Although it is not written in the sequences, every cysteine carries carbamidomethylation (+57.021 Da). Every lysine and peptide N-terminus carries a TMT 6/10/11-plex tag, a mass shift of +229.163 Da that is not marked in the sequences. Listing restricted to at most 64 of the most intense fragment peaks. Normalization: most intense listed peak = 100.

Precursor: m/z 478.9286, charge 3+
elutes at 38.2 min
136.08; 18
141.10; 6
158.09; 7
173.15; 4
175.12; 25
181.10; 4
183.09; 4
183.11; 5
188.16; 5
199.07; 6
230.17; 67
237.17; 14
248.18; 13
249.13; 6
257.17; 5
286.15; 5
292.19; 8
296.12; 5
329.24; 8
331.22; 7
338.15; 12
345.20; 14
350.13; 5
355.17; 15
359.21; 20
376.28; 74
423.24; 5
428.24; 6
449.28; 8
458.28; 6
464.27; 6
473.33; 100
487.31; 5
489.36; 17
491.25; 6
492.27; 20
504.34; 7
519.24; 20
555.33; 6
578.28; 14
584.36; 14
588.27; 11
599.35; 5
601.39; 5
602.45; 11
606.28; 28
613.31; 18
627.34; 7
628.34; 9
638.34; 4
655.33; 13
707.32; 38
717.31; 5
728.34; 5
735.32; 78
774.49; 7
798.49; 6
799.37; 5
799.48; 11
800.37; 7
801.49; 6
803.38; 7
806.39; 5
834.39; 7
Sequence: ECSEVQPK
Confidence: almost certain
Modifications: only the fixed ones; Chemical formula: C55[13C]8H105N13[15N]2O20S; Theoretical neutral mass: 1433.7590 Da; Bond coverage: 7 of 7; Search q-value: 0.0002; Protein: NADH dehydrogenase [ubiquinone] 1 alpha subcomplex subunit 2 (Ndufa2, Q9CQ75); Position in protein: 57-64
Interpreted peaks:
230.17	cleaved tag
237.17	y2 2+
331.22	a1
359.21	b1
376.28	y1
473.33	y2
491.25	a2
519.24	b2
578.28	a3
584.36	y3-NH3
588.27	b3-H2O
601.39	y3
606.28	b3
707.32	a4
717.31	b4-H2O
735.32	b4
806.39	a5
834.39	b5

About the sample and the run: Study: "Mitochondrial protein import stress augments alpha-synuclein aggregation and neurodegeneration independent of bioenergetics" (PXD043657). organism=Mus musculus. Sample details: material: spinal cord, Triton X-100 insoluble fraction; extract: 0.5% Triton X-100 insoluble fraction. The peptides result from digestion with trypsin. Data acquired on Orbitrap Fusion Lumos.